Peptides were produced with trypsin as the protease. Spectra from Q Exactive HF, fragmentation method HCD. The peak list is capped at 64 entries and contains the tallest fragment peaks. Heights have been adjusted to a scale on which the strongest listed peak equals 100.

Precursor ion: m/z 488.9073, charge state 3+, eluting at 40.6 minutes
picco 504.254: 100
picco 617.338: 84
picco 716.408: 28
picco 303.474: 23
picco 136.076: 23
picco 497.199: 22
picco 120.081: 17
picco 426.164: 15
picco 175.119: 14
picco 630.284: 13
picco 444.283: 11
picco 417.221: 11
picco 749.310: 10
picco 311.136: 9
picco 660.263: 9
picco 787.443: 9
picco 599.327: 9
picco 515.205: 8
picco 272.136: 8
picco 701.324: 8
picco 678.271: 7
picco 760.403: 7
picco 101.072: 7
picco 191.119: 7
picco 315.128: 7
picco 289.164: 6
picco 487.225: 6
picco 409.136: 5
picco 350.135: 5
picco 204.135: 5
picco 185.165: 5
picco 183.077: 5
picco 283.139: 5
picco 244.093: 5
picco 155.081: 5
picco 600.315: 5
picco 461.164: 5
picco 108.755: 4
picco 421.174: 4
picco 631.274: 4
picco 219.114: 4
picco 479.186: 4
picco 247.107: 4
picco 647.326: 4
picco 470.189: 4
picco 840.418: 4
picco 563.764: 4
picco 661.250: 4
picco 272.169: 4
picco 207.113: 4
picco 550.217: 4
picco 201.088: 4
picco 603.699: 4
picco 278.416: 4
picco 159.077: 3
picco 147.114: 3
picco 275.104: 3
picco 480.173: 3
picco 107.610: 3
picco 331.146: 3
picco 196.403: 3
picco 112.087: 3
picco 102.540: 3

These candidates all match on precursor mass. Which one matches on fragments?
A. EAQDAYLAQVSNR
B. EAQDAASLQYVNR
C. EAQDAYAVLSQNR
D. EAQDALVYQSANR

Best fit: C
Matched ions (b and y): 6 for A, 4 for B, 11 for C and 4 for D.

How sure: 99%
Fragment matches:
101.072 imm Q
112.087 imm R-NH3
136.076 imm Y
175.119 y(1)+
183.077 b(2)-H2O+
201.088 b(2)+
244.093 internal QD
272.136 y(2)-NH3+
289.164 y(2)+
311.136 b(3)-H2O+
315.128 internal AQD
350.135 internal DAY
417.221 y(3)+
421.174 internal DAYA
426.164 b(4)-H2O+
487.225 y(4)-NH3+
497.199 b(5)-H2O+
504.254 y(4)+
515.205 b(5)+
599.327 y(5)-H2O+
600.315 y(5)-NH3+
617.338 y(5)+
660.263 b(6)-H2O+
661.250 b(6)-NH3+
678.271 b(6)+
716.408 y(6)+
749.310 b(7)+
787.443 y(7)+